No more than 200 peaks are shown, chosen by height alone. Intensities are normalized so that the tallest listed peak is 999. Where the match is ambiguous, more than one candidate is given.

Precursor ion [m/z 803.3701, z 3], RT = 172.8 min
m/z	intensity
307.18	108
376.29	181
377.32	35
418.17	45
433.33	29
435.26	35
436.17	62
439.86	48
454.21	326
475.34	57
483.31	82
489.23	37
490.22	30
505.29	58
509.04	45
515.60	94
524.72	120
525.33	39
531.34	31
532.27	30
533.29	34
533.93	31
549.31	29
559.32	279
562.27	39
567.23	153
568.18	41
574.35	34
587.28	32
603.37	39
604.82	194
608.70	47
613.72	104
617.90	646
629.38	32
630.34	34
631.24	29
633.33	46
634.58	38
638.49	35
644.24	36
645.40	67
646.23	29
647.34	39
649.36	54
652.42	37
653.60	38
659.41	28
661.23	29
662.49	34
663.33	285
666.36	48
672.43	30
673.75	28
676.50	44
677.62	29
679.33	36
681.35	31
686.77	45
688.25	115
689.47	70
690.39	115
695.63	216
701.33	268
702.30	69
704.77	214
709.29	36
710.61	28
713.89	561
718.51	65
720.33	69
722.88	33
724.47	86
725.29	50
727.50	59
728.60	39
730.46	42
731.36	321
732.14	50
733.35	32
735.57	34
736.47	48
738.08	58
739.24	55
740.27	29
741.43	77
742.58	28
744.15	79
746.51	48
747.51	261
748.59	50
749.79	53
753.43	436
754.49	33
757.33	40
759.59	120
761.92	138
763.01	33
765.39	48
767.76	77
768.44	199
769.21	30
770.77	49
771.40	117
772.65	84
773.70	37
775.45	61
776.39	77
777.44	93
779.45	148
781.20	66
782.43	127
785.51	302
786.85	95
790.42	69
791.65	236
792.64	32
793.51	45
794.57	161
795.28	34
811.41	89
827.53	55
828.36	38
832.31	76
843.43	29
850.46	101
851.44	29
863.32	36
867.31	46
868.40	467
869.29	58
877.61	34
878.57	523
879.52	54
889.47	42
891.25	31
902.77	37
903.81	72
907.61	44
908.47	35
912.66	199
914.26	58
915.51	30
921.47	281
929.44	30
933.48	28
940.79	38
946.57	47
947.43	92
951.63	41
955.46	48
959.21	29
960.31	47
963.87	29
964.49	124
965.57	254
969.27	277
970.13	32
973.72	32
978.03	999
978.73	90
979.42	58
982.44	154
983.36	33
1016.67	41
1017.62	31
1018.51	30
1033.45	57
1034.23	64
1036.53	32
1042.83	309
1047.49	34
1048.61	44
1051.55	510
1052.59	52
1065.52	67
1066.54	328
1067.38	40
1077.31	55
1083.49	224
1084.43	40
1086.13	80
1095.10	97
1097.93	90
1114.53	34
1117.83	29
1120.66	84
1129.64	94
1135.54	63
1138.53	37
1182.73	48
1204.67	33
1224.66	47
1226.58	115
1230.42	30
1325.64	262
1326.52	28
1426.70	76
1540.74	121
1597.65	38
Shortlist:
  [+229.1629]-GSDELFSTC[+57.0215]VTNGPFIM[+15.9949]SSN, very high, 99%
Chemical formula: C99[13C]4H159N24[15N]O37S2
Monoisotopic mass: 2407.0875 Da
Mass error: +0.4 ppm
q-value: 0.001
Species: Homo sapiens
Termini: one end was not made by the enzyme
Order not fixed by the main ion series: G1-D3, E4-L5, P14-F15, S19-N20
Annotated peaks: y3 = 307.18; y4 = 454.21; y5 = 567.23; y7 = 811.41; y8 = 868.40; y9 = 982.44; y10 = 1083.49; b3 = 489.23; b5 = 731.36; b6 = 878.57; b7 = 965.57; b8 = 1066.54; b9 = 1226.58; b10 = 1325.64; b10(2+) = 663.33; b11 = 1426.70; b11(2+) = 713.89; b12 = 1540.74; b13 = 1597.65; b15(2+) = 921.47; b16(2+) = 978.03; b17(2+) = 1051.55; b18(2+) = 1095.10; y4-H2O = 436.17; y9-H2O = 964.49; b7-H2O = 947.43; b12-H2O(2+) = 761.92; b15-H2O(2+) = 912.66; b17-H2O(2+) = 1042.83; b19-H2O(2+) = 1129.64; a6 or y8-H2O = 850.46; y5+i = 568.18; y8+i = 869.29; b6+i = 879.52; y9+i = 983.36; b8+i = 1067.38; y10+i = 1084.43; b10+i = 1326.52

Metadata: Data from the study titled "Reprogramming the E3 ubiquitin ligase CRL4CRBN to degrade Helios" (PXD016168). The sample was taken from Homo sapiens. The sample: run type: fraction series; strain: Jurkat; material: cells; health: T-cell acute lymphoblastic leukemia cell line; time: 4 hours; tmt channels: vehicle (DMSO) x3, ALV1 1 µM, ALV2 1 µM; fraction: 10. The peptides come from proteins digested with trypsin. Instrument: Orbitrap Fusion Lumos (fragmentation by CID). The fragment scans are low resolution (about ±0.5 m/z).